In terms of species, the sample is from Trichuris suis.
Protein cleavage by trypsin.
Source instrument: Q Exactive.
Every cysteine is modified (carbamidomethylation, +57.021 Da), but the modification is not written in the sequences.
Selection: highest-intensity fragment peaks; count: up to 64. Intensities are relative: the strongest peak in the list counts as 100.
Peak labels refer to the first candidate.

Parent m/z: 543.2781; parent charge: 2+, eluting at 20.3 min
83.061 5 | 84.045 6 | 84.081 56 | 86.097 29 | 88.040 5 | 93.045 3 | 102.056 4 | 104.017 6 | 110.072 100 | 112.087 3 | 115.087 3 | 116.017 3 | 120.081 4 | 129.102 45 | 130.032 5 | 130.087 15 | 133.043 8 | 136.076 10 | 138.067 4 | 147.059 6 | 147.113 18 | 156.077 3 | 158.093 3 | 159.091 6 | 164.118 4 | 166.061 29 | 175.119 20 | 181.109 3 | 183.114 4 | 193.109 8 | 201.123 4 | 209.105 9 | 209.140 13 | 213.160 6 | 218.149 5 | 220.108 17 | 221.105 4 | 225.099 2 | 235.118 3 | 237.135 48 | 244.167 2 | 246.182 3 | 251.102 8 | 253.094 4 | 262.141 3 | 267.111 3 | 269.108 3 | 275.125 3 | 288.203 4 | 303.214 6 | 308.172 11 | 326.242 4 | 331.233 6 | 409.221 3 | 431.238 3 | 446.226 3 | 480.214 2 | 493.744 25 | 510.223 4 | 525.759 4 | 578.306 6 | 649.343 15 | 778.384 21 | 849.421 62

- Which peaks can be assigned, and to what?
  175.119	y1
431.238	y4
578.306	y5
649.343	y6
778.384	y7
849.421	y8
493.744	y9++
237.135	b2
308.172	b3
158.093	y1-NH3
209.140	a2
181.109	internal HA-CO
209.105	internal HA
84.045	imm(E-H2O)
102.056	imm(E)
110.072	imm(H)
112.087	imm(R-NH3)
120.081	imm(F)

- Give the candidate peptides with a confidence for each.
  VHAEAFAGQR, 0.99

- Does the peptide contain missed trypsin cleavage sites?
  The peptide contains none.